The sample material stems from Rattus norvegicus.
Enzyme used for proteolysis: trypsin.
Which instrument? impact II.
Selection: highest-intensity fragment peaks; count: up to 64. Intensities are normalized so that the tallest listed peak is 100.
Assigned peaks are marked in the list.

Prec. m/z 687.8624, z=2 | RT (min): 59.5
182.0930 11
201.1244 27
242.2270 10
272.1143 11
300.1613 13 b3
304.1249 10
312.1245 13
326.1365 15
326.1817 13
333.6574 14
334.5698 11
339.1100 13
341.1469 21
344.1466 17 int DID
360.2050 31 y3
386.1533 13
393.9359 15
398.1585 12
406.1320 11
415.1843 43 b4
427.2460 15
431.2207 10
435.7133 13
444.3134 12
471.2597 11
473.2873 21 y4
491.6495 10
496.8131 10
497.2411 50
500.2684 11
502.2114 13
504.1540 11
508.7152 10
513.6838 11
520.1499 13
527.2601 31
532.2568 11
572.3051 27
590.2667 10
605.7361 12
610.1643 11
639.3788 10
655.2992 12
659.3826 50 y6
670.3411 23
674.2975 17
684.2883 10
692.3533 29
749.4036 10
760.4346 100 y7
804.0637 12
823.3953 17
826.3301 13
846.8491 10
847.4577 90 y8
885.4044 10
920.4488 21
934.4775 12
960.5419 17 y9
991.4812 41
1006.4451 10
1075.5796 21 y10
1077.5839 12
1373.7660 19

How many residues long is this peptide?
Length: 13 residues.

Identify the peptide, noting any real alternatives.
ADIDLSTSVLGQR
Conf.: confident
Next best: none close

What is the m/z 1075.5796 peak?
m/z 1075.5796 is identified as y10, representing the last 10 residues (DLSTSVLGQR), charge 1+.

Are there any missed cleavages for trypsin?
The peptide contains none.

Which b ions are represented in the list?
b3 and b4.

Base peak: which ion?
Peak m/z 760.4346 -> y7: the last 7 residues (TSVLGQR), charge 1+.